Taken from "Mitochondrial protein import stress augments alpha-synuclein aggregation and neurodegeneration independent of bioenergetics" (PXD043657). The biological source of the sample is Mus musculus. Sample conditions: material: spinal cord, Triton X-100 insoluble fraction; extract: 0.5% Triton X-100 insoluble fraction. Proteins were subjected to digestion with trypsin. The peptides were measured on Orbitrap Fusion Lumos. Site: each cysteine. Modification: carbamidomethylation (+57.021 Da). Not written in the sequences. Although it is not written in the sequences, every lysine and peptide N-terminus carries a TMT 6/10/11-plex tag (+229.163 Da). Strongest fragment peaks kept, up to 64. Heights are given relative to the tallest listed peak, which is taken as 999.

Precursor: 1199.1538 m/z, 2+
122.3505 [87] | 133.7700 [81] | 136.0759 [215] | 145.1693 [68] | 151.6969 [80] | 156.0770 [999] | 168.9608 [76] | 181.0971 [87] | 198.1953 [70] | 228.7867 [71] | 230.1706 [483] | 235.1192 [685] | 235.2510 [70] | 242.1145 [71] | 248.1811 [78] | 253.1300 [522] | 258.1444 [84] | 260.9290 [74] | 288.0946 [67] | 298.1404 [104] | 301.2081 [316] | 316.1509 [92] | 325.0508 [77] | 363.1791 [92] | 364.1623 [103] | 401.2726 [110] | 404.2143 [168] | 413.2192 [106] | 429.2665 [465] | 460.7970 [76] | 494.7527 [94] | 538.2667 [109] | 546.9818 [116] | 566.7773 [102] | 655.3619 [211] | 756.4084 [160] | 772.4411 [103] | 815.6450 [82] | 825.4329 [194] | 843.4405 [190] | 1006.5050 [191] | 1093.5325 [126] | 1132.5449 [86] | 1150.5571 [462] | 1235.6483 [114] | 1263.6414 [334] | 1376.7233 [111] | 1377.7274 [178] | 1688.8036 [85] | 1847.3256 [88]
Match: AQPETSYSGLLIDSLVLQPH (confidence 99%)
Explained intensity: 75%
Backbone bonds with an ion: 12 of 19
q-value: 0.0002
Stretches of unproven order: P3-E4, I12-Q18
Interpreted peaks:
122.3505 [87] ? | 133.7700 [81] ? | 136.0759 [215] immonium Y | 145.1693 [68] ? | 151.6969 [80] ? | 156.0770 [999] y1 | 168.9608 [76] ? | 181.0971 [87] ? | 198.1953 [70] ? | 228.7867 [71] ? | 230.1706 [483] intact tag | 235.1192 [685] y2-H2O | 235.2510 [70] ? | 242.1145 [71] ? | 248.1811 [78] ? | 253.1300 [522] y2 | 258.1444 [84] int(SGL) | 260.9290 [74] ? | 288.0946 [67] ? | 298.1404 [104] int(IDS-H2O) | 301.2081 [316] b1 | 316.1509 [92] int(IDS) | 325.0508 [77] ? | 363.1791 [92] y3-H2O | 364.1623 [103] y3-NH3 | 401.2726 [110] a2 | 404.2143 [168] ? | 413.2192 [106] ? | 429.2665 [465] b2 | 460.7970 [76] ? | 494.7527 [94] ? | 538.2667 [109] ? | 546.9818 [116] ? | 566.7773 [102] ? | 655.3619 [211] b4 | 756.4084 [160] b5 | 772.4411 [103] ? | 815.6450 [82] ? | 825.4329 [194] b6-H2O | 843.4405 [190] b6 | 1006.5050 [191] b7 | 1093.5325 [126] b8 | 1132.5449 [86] b9-H2O | 1150.5571 [462] b9 | 1235.6483 [114] a10 | 1263.6414 [334] b10 | 1376.7233 [111] b11 | 1377.7274 [178] b11 13C | 1688.8036 [85] ? | 1847.3256 [88] ?